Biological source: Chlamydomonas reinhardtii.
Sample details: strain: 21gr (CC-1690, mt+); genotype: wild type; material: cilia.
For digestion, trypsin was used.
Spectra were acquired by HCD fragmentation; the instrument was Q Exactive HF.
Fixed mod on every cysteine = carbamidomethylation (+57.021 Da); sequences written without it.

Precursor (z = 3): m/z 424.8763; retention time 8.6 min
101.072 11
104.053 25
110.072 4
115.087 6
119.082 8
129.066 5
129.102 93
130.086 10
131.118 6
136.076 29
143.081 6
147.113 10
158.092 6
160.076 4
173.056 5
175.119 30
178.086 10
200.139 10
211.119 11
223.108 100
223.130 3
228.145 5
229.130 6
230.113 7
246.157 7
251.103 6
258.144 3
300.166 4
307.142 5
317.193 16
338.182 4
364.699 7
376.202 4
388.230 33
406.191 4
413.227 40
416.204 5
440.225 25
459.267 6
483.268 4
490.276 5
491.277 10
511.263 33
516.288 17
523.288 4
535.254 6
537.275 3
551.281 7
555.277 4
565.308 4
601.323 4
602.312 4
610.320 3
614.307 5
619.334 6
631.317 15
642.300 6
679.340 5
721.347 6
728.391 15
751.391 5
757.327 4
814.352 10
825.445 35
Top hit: ARPDAMDGAAAAR
Estimated probability: 0.99
Runners-up: none close
PTMs: none
Calculated mass: 1271.6041 Da
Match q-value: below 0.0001
From protein: SAM domain-containing protein (CHLRE_16g687966v5, A0A2K3CW66)
Protein positions: 362-374
Taxon: Chlamydomonas reinhardtii
Peaks accounted for:
mz,ion
104.053,imm(M)
158.092,y1-NH3
175.119,y1
211.119,b2-NH3
228.145,b2
229.130,y2-NH3
246.157,y2
300.166,y3-NH3
317.193,y3
388.230,y4
440.225,b4
459.267,y5
483.268,a5
511.263,b5
516.288,y6
614.307,a6
631.317,y7
642.300,b6
757.327,b7
814.352,b8